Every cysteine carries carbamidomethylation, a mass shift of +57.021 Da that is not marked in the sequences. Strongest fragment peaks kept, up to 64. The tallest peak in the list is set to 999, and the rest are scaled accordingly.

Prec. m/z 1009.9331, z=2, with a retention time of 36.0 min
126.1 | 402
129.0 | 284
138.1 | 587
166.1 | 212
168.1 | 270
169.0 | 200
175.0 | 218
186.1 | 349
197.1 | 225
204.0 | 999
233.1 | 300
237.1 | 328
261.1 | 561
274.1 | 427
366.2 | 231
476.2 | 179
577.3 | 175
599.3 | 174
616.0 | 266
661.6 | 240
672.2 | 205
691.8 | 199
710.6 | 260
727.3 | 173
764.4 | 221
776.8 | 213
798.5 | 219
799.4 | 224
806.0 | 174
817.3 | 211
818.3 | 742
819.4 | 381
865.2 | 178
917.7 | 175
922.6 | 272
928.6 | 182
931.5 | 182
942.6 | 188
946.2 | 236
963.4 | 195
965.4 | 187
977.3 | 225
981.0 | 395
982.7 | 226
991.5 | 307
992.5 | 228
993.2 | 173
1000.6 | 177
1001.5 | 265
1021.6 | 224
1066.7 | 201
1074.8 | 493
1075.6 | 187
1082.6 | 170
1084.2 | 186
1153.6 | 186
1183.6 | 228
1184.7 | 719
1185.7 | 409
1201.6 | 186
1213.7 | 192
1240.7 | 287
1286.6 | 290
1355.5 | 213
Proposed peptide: YPVCGSDGTTYPSGCQ(deam)LR
Confidence: 90%
Other candidates: none
Modified residues: deamidation on Q16
Formula: C84H127N23O31S2
Precursor mass error: +0.3 ppm
Share of listed intensity explained: 22%
Bonds covered: 8 of 17
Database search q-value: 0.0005
Protein match: Insulin-like growth factor-binding protein 7 (IGFBP7, Q16270)
Protein's organism: Homo sapiens
Residues the ladder does not order: V3-S6, T10-Y11, P12-L17
Peak labels: y1 at 175.0, y7 at 818.3, y9 at 1082.6, y10 at 1183.6, y11 at 1240.7, y12 at 1355.5, y17++ at 928.6, b2 at 261.1, b11 at 1201.6, y8-H2O at 963.4, a2 at 233.1, y4 or b5 at 577.3, y7 13C at 819.4

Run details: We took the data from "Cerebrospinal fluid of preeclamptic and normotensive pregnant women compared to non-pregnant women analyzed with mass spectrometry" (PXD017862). The sample is from Homo sapiens. Experimental condition: material: cerebrospinal fluid; clinical group: non-pregnant. Proteolytic enzyme: trypsin. Acquisition: HCD on Orbitrap Fusion Lumos. Low-resolution MS/MS; allow 0.5 m/z on fragment masses.